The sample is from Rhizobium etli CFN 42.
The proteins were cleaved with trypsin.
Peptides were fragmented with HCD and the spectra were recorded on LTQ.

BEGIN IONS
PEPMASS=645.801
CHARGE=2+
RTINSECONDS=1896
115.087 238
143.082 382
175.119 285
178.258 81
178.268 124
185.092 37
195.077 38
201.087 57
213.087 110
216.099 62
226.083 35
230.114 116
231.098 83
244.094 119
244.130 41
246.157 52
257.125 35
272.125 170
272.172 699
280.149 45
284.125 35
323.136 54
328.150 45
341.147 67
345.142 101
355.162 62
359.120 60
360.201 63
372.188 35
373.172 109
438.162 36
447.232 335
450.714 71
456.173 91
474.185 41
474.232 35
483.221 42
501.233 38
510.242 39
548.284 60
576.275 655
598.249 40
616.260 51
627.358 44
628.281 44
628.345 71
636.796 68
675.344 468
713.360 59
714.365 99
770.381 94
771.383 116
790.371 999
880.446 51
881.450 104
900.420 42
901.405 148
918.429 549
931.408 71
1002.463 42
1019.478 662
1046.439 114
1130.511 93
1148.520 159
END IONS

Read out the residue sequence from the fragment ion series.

The precursor ion (m/z 645.801, charge 2+) has a neutral mass of 1289.587 Da.

Reading from the C-terminal end, the y series starts at water plus a proton (19.018):
y1 175.119: +156.101 = R
y2 246.157: +71.038 = A
y3 360.201: +114.044 = N
y4 447.232: +87.031 = S
y5 576.275: +129.043 = E
y6 675.344: +99.069 = V
y7 790.371: +115.027 = D
y8 918.429: +128.058 = Q
y9 1019.478: +101.049 = T
y10 1148.520: +129.042 = E
The last y ion falls 142.07 short of MH+, which corresponds to tentatively A + A

b series, N-terminal end first, starting from the mass of a proton (1.007):
b2 143.082: +142.075 = tentatively A + A
b3 272.125: +129.043 = E
b4 373.172: +101.047 = T
b5 501.233: +128.061 = Q
b6 616.260: +115.027 = D
b? 931.408: +315.148 = a gap (residues unknown)
How far from the last b ion to MH+ minus water? 341.18 = a gap (residues unknown)

What the steps support is [gap 142.075]ETQDVESNAR; they leave the rest open.

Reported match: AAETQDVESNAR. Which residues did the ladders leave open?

142.075 = AA (calculated 142.074)
Calculated mass 1289.585 Da; observed 1289.587 Da.

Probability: 0.99
Peak annotations: 175.12 (y1 +R), 246.16 (y2 +A), 360.20 (y3 +N), 447.23 (y4 +S), 576.28 (y5 +E), 675.34 (y6 +V), 790.37 (y7 +D), 918.43 (y8 +Q), 1019.48 (y9 +T), 510.24 (y9++), 1148.52 (y10 +E), 143.08 (b2 +AA), 272.13 (b3 +E), 373.17 (b4 +T), 501.23 (b5 +Q), 616.26 (b6 +D), 931.41 (b9 +VES), 900.42 (y8-H2O), 901.41 (y8-NH3), 450.71 (y8-H2O++), 1130.51 (y10-H2O), 355.16 (b4-H2O), 483.22 (b5-H2O), 598.25 (b6-H2O), 115.09 (a2), 244.13 (a3), 636.80 (prec-H2O++), 201.09 (AE internal), 213.09 (ET-H2O internal), 216.10 (QD-CO internal), 230.11 (TQ internal), 231.10 (ET internal), 244.09 (QD internal), 345.14 (TQD internal), 474.19 (ETQD internal)